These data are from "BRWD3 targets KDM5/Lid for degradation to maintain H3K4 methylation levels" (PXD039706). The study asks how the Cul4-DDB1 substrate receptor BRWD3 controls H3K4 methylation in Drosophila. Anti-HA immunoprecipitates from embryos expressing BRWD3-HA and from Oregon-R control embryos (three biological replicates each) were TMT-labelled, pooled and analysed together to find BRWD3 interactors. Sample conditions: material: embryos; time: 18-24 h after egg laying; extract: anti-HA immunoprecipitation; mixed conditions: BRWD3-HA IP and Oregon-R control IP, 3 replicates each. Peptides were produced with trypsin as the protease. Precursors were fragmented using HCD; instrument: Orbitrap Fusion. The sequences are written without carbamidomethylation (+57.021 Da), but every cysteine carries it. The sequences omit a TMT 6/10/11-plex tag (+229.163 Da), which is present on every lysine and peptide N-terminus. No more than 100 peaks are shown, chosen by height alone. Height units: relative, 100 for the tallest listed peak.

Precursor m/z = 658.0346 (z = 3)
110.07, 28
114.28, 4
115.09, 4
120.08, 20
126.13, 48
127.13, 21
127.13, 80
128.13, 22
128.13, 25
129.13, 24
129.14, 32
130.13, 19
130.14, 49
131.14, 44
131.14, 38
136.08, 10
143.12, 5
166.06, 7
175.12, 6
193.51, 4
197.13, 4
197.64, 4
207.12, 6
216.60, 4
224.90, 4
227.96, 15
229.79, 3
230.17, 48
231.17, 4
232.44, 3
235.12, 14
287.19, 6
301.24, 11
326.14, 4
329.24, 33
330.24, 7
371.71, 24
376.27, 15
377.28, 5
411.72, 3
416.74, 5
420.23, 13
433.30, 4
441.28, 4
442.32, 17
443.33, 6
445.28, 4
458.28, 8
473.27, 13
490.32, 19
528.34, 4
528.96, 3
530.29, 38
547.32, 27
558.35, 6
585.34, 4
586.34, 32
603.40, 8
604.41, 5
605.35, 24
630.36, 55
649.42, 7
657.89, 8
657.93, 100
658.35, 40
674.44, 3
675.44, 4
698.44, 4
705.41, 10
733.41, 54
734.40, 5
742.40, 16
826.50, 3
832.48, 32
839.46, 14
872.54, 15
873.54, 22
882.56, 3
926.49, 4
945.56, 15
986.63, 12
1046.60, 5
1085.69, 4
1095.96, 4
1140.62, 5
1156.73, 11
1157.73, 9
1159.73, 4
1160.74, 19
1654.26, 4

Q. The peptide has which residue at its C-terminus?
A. Lysine, K.

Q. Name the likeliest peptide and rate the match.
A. VEQFVLTSPHDNK (99%)

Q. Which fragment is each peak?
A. 110.07 (Imm-H); 120.08 (Imm-F); 126.13 (reporter); 127.13 (reporter); 127.13 (reporter); 128.13 (reporter); 128.13 (reporter); 129.13 (reporter); 129.14 (reporter); 130.13 (reporter); 130.14 (reporter); 131.14 (reporter); 131.14 (reporter); 207.12 (internal PH-CO); 230.17 (tag ion); 231.17 (tag ion M+1); 235.12 (internal PH); 301.24 (a1); 329.24 (b1); 330.24 (b1 M+1); 371.71 (y4++); 376.27 (y1); 377.28 (y1 M+1); 411.72 (y5-NH3++); 420.23 (y5++); 458.28 (b2); 490.32 (y2); 558.35 (a3); 586.34 (b3); 605.35 (y3); 705.41 (a4); 733.41 (b4); 734.40 (b4 M+1); 742.40 (y4); 832.48 (b5); 839.46 (y5); 926.49 (y6); 945.56 (b6); 1046.60 (b7); 1140.62 (y8)

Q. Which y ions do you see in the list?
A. y1, y2, y3, y4, y5, y6 and y8.

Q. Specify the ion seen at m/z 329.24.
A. The annotation at m/z 329.24 is b1, which stands for the first residue (V), charge 1+.

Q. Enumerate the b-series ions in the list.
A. b1, b2, b3, b4, b5, b6 and b7.

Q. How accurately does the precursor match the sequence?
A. Error -0.6 ppm vs. calculated m/z 658.0350.